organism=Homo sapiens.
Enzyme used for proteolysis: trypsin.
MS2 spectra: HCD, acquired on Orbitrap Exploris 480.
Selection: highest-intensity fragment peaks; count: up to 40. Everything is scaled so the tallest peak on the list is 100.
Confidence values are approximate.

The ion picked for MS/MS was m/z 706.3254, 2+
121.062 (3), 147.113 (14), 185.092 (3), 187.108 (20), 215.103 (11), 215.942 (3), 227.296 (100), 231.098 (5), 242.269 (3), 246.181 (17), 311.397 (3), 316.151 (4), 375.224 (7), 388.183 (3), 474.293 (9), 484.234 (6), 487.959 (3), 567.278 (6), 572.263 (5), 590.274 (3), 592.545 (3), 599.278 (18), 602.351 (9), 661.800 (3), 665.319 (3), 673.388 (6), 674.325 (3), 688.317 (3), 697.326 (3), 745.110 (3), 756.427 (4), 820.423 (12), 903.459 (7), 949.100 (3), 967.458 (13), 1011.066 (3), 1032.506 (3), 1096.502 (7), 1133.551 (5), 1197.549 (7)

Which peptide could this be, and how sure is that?
DVTEM[+15.9949]M[+15.9949]AQVEVK 99%

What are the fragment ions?
147.113 y1, 187.108 a2, 215.103 b2, 231.098 internal-TE, 246.181 y2, 316.151 b3, 375.224 y3, 474.293 y4, 484.234 y8^2+, 567.278 y10-CH4SO^2+, 590.274 y10-H2O^2+, 599.278 y10^2+, 602.351 y5, 673.388 y6, 674.325 parent-CH4SO^2+, 697.326 parent-H2O^2+, 756.427 y7-CH4SO, 820.423 y7, 903.459 y8-CH4SO, 967.458 y8, 1032.506 y9-CH4SO, 1096.502 y9, 1133.551 y10-CH4SO, 1197.549 y10

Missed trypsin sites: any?
No missed cleavages.